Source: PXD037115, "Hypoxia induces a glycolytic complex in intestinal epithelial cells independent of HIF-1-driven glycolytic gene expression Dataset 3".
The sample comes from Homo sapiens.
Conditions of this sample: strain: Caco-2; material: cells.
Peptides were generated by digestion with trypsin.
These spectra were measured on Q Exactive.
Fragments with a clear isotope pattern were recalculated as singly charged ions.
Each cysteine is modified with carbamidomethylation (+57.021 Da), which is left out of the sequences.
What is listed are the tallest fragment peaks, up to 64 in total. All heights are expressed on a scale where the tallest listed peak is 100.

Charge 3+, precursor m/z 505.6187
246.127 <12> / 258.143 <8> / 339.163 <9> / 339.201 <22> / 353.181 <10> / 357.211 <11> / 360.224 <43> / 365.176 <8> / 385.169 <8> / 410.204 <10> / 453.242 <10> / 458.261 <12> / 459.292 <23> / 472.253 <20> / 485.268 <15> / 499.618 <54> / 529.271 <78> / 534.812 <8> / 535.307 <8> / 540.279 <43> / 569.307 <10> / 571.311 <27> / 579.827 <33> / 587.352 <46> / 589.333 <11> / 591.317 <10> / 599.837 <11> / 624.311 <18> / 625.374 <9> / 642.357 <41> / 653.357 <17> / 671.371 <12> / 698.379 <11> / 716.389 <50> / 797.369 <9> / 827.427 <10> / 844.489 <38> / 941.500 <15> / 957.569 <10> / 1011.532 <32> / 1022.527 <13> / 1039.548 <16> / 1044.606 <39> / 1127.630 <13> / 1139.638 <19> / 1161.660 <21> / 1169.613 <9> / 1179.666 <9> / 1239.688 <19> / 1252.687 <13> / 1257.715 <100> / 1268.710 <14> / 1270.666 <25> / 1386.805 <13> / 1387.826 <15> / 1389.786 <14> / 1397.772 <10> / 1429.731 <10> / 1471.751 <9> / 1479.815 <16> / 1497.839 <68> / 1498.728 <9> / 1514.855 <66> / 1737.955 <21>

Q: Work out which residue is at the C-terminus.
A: Lysine, written K.

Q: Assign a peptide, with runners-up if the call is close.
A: EKVNSLKEQVAAAK (confidence 99%)

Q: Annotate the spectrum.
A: 1257.715 = y12; 1514.855 = precursor; 499.618 = precursor-H2O+++; 716.389 = y7; 587.352 = y6; 540.279 = b5-H2O; 360.224 = y4; 1044.606 = y10; 844.489 = y8; 579.827 = y11++; 571.311 = y11-NH3++; 459.292 = y5; 339.201 = b3-H2O; 1239.688 = y12-H2O; 653.357 = b6-H2O; 1039.548 = b9-NH3; 485.268 = int. KEQV; 458.261 = int. SLKE; 671.371 = b6; 698.379 = y7-H2O; 357.211 = b3; 957.569 = y9; 453.242 = b4-H2O; 258.143 = b2